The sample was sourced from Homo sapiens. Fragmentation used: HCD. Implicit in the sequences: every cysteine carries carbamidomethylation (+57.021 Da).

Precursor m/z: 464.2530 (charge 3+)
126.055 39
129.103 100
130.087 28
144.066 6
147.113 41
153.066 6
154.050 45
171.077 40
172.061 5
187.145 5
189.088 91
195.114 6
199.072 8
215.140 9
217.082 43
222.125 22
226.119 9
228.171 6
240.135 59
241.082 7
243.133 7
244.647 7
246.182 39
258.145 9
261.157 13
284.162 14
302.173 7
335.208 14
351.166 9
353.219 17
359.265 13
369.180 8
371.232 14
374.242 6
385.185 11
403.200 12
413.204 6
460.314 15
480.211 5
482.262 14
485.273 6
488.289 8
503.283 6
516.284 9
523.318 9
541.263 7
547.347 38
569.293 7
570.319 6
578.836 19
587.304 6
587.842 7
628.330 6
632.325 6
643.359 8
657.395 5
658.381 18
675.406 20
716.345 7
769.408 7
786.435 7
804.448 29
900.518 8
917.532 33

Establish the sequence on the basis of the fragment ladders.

The precursor at m/z 464.2530, charge 3+, has a neutral mass of 1389.737 Da.

y ions read from the C-terminal end; the starting point is water plus a proton (19.018):
y1 147.113: +128.095 = K
y2 246.182: +99.069 = V
y3 359.265: +113.083 = L/I
y4 460.314: +101.049 = T
y5 547.347: +87.033 = S
y6 675.406: +128.059 = Q
y7 804.448: +129.042 = E
y8 917.532: +113.084 = L/I
From the end of the y ladder to the whole peptide (MH+): 473.21 = an unassigned stretch

Beginning at a proton (1.007), read the b ions from the N-terminus:
b2 217.082: +216.075 = a gap, perhaps D + T, or E + S
b 587.304: +370.222 = an unassigned stretch
b 716.345: +129.041 = E

Between the cleavages of b 217.082 and y 917.532, by the precursor mass: 257.14 = a gap, perhaps E + K, or R + T

These singly charged ions give only part of the sequence: <gap 216.075><gap 257.14>LEQSTLVK. Any L could be I.

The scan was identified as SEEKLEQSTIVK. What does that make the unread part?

The gap of 216.075 is SE, calculated 216.075.
The gap of 257.14 is EK, calculated 257.138.
Its calculated mass is 1389.735 Da, and the precursor gives 1389.737.

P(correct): 99%
Peaks accounted for: y1-H2O at 129.10, y1-NH3 at 130.09, y1 at 147.11, TI-CO internal at 187.15, a2 at 189.09, b2-H2O at 199.07, TI internal at 215.14, b2 at 217.08, y2-H2O at 228.17, EK-H2O internal at 240.14, LE internal at 243.13, y2 at 246.18, EK internal at 258.15, STI-H2O internal at 284.16, STI internal at 302.17, EKL-H2O internal at 353.22, y3 at 359.27, EKL internal at 371.23, y4 at 460.31, y9(2+) at 523.32, y5 at 547.35, b5-H2O at 569.29, y10-H2O(2+) at 578.84, b5 at 587.30, y10(2+) at 587.84, y11-H2O(2+) at 643.36, y6-H2O at 657.40, y6-NH3 at 658.38, y6 at 675.41, b6 at 716.35, y7-H2O at 786.44, y7 at 804.45, y8 at 917.53